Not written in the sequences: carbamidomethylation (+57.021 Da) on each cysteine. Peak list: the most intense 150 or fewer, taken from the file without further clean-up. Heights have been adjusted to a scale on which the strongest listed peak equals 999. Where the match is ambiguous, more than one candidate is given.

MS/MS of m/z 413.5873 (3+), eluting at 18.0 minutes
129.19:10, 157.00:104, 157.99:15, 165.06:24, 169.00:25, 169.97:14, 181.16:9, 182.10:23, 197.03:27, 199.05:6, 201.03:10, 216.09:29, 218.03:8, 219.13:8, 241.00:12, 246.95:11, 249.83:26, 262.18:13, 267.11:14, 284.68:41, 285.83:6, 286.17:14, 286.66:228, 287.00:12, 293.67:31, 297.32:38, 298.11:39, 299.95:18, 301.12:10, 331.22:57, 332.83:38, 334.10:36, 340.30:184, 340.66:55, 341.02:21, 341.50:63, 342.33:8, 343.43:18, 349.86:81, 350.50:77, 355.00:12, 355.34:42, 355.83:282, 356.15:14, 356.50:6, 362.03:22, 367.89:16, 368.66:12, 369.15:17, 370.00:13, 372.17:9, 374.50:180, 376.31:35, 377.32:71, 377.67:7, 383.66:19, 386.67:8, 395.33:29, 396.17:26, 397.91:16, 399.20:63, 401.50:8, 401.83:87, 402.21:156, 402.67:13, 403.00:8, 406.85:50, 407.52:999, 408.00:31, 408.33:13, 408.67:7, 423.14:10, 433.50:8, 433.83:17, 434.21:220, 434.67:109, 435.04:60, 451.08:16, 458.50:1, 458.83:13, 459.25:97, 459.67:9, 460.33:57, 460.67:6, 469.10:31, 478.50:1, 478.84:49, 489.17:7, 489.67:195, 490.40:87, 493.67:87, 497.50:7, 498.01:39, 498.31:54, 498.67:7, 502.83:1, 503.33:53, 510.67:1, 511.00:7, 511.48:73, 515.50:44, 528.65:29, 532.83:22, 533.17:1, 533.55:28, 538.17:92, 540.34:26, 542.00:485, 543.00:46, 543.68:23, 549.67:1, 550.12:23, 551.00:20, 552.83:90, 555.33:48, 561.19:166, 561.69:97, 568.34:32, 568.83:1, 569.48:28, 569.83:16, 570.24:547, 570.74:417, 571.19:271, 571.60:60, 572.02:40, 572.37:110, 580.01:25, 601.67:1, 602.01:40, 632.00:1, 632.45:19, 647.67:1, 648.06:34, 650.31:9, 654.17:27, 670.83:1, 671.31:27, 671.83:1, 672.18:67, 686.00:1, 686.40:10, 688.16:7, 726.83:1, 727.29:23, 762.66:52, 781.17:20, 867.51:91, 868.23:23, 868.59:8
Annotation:
331.22  y3 +SPK
459.25  y4 +K
286.66  y5(2+) +I
671.31  y6 +V
867.51  y8 +PV
434.21  y8(2+)
542.00  y10(2+) +SQ
570.24  y11(2+) +G
157.00  b2 +VG
469.10  b5 +SQP
568.34  b6 +V
216.09  a3
407.52  precursor-H2O(3+)
Possible peptides:
  VGSQPVVIKSPK (confidence 0.99)
Modifications: none; Molecular formula: C56H99N15O16; Theoretical neutral mass: 1237.7394 Da; Precursor error: +0.5 ppm; Share of listed intensity explained: 36%; Bond coverage: 8 of 11; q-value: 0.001

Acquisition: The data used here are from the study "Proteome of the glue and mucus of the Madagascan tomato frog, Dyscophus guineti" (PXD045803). Species sampled: Dyscophus guineti. enzyme=trypsin. The mass spectrometer was Q Exactive. Fragment m/z values are accurate only to about 0.5.